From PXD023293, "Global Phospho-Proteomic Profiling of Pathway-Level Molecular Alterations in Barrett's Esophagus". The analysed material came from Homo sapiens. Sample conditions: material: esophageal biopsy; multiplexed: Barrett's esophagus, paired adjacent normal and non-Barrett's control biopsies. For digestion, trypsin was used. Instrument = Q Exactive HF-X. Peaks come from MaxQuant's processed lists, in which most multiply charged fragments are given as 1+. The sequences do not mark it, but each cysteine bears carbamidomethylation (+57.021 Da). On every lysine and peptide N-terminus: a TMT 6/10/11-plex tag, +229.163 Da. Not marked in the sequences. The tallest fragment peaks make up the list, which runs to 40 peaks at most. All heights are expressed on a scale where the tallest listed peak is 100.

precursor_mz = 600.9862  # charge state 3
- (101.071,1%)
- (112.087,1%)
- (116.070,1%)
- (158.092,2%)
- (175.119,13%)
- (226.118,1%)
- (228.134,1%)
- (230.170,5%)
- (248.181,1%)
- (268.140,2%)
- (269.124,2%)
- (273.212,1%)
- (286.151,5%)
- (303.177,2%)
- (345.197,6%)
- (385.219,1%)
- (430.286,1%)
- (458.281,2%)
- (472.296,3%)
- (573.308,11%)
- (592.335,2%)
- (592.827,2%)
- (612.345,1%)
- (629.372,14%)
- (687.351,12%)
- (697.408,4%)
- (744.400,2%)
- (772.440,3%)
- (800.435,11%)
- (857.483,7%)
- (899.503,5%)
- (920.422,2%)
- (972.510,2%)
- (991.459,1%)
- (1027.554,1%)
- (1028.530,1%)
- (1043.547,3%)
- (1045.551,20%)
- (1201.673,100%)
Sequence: LEPQIASASEYAHR, probability 90%
Chemical formula: C76[13C]4H126N21[15N]O25 | Calculated mass: 1799.9369 Da | Mass error: -0.1 ppm | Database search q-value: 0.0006 | Protein's organism: Homo sapiens | Observed mass: 1799.937 Da | Stretches of unproven order: L1-E2, P3-Q4, S7-H13
Assigned peaks: 101.071 -> imm Q | 112.087 -> imm R-NH3 | 158.092 -> y(1)-NH3 | 175.119 -> y(1) | 230.170 -> intact tag | 472.296 -> b(2) | 697.408 -> b(4) | 920.422 -> y(8) | 991.459 -> y(9)